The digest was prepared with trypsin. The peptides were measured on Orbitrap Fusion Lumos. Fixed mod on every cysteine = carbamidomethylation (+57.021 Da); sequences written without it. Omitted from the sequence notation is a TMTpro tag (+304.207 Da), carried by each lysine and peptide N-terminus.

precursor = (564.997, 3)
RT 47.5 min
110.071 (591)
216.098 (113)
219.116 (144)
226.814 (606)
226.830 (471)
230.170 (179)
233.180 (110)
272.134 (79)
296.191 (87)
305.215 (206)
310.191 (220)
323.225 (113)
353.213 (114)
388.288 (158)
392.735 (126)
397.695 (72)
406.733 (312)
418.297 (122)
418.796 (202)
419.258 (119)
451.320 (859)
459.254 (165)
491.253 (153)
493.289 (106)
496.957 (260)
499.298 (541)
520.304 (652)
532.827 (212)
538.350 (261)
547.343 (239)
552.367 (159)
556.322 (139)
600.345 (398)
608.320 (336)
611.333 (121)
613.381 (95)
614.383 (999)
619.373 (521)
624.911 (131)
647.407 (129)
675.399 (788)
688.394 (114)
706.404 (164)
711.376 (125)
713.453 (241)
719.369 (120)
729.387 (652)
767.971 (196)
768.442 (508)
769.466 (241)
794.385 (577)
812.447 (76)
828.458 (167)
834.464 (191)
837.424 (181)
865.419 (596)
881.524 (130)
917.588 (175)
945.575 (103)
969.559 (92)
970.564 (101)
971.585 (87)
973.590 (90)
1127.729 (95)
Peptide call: IEQHLSETK (80%); alternatively IEQHISETK (15%)
The I/L forms fit the peaks equally well.
Measured neutral mass: 1691.969 Da
Annotation (top candidate):
ion	m/z
Imm-H	110.071
whole tag	305.215
b4++	406.733
b1	418.297
y1	451.320
b2	547.343
y2	552.367
a3	647.407
b3	675.399
y4	768.442
y5	881.524
Probable second peptide in the scan: TSDEGAVETPLNR [z=3] - y4 499.298, y5 600.345, b3 608.320, y6 729.387, b5 794.385, y7 828.458, b6 865.419